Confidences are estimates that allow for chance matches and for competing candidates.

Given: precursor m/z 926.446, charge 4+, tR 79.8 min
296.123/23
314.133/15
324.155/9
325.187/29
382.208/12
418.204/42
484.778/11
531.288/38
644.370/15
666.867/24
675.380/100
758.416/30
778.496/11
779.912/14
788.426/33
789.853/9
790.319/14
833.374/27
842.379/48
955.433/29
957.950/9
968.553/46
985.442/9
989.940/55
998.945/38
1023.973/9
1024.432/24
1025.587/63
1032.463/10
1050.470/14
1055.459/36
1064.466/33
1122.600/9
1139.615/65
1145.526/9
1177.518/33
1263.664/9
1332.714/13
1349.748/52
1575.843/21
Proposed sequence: M(+15.99)TEQHFPHPIQSFSPESMPEPLNGPINILGEGR
Posterior probability: 0.90
Close rivals: none close
Molecular formula: C163H248N44O51S2
Explained intensity: 85%
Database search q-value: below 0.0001
Protein match: Phosphoribosylformylglycinamidine synthase (PFAS, O15067)
Residues: 149-181
Neutral mass: 3701.755 Da
Order not fixed by the main ion series: M1-F6, P7-H8, P9-S14, P15-E16, P19-E20, P21-L22, N23-G24, P25-I26, G30-R33
Labelled peaks: 314.133 is b3-CH4SO, 324.155 is int PEP, 325.187 is int PLN, 382.208 is int PLNG, 418.204 is y4, 484.778 is y9++, 531.288 is y5, 644.370 is y6, 666.867 is y13-NH3++, 675.380 is y13++, 758.416 is y7, 779.912 is y15-NH3++, 788.426 is y15++, 789.853 is b13-H2O++, 790.319 is b6, 833.374 is b14-H2O++, 842.379 is b14++, 955.433 is b16++, 968.553 is y9, 989.940 is b17-H2O++, 998.945 is b17++, 1024.432 is b8, 1055.459 is b18-H2O++, 1064.466 is b18++, 1122.600 is y11-NH3, 1139.615 is y11, 1177.518 is b20++, 1332.714 is y13-NH3, 1349.748 is y13, 1575.843 is y15

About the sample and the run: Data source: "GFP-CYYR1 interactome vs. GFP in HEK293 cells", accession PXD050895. organism=Homo sapiens. Sample conditions: strain: HEK293; material: cell lysate; extract: GFP-Trap affinity pull-down. Protease: trypsin. MS/MS on Q Exactive HF-X, fragmentation by HCD.